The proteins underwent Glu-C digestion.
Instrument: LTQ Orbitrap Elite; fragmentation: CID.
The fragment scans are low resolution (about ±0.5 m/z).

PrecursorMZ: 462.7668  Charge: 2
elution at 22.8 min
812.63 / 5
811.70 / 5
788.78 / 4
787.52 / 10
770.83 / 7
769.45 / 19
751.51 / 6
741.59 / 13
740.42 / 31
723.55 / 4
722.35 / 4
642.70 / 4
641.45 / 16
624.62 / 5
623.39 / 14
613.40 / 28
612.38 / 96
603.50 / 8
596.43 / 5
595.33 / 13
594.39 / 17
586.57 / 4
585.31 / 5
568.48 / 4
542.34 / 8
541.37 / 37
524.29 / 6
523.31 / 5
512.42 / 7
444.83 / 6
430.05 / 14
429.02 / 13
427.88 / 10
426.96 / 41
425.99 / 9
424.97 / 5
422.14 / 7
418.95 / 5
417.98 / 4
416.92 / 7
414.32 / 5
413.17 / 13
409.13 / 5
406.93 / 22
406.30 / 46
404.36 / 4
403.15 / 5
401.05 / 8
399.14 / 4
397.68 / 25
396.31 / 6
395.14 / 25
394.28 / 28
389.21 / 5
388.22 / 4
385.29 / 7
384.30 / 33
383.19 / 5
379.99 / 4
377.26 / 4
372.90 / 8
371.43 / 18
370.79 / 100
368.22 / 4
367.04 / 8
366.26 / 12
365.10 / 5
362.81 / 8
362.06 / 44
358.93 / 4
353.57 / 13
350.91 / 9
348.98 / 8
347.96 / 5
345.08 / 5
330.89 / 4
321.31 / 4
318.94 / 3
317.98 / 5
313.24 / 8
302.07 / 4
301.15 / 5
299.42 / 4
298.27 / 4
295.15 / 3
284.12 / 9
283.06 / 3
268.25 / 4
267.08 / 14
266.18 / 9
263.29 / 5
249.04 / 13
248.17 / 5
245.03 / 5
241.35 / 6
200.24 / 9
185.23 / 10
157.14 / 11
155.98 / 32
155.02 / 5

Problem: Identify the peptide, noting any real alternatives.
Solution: LAKAKEQH
Confidence in the match: 99%
Competing matches: none close

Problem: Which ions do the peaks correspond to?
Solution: 155.98: y1 | 284.12: y2 | 413.17: y3 | 541.37: y4 | 612.38: y5 | 740.42: y6 | 370.79: y6^2 | 406.30: y7^2 | 185.23: b2 | 313.24: b3 | 384.30: b4 | 512.42: b5 | 641.45: b6 | 769.45: b7 | 266.18: y2-H2O | 523.31: y4-H2O | 524.29: y4-NH3 | 295.15: b3-H2O | 366.26: b4-H2O | 623.39: b6-H2O | 751.51: b7-H2O | 385.29: b4+i | 414.32: y3+i | 542.34: y4+i | 613.40: y5+i | 741.59: y6+i

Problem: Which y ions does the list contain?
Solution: y1, y2, y3, y4, y5, y6 and y7.

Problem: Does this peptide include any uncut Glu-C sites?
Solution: The number of missed sites is 1: after E6.

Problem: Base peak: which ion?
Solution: At m/z 370.79 the ion is y6^2, which denotes the last 6 residues (KAKEQH), charge 2+.